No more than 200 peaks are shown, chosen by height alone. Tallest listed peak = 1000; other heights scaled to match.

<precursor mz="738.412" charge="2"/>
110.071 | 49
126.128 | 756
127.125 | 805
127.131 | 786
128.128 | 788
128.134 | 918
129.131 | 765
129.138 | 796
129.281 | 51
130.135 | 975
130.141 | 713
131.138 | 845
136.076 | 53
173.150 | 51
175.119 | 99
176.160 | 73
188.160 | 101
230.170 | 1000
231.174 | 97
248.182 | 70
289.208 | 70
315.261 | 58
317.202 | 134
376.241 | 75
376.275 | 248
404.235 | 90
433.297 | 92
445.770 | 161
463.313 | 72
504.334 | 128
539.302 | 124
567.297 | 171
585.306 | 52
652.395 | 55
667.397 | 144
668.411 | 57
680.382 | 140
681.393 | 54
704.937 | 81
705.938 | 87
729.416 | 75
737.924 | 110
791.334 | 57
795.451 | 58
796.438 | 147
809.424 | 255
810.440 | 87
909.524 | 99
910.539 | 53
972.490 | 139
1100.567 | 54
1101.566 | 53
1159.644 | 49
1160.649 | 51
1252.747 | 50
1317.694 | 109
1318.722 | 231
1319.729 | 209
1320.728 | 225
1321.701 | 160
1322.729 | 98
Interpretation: [TMT6plex]-SSYLEYQK[TMT6plex]
Conf.: high
Modified residues: a TMT 6/10/11-plex tag on the N-terminus and a TMT 6/10/11-plex tag on K8 | Formula: C62[13C]8H108N12[15N]2O20 | Cleavages seen: 7 of 7 | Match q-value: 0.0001 | Neutral mass: 1474.809 Da
Peak assignments: 376.275 -> y1, 504.334 -> y2, 667.397 -> y3, 796.438 -> y4, 909.524 -> y5, 317.202 -> b1, 404.235 -> b2, 567.297 -> b3, 680.382 -> b4, 809.424 -> b5, 972.490 -> b6, 289.208 -> a1, 376.241 -> a2, 539.302 -> a3, 136.076 -> imm(Y), 230.170 -> whole tag, 126.128 -> reporter ion, 127.125 -> reporter ion, 127.131 -> reporter ion, 128.128 -> reporter ion, 128.134 -> reporter ion, 129.131 -> reporter ion, 129.138 -> reporter ion, 130.135 -> reporter ion, 130.141 -> reporter ion, 131.138 -> reporter ion, 231.174 -> whole tag isotope

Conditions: Biological source: Rattus norvegicus. Recorded for this sample: strain: INS-1E; material: cell lysate; medium: Krebs-Ringer bicarbonate HEPES buffer; multiplexed conditions: high glucose 16.7 mM and low glucose 2.5 mM at 5, 30 and 60 min. enzyme=trypsin. MS/MS acquired on LTQ Orbitrap Elite.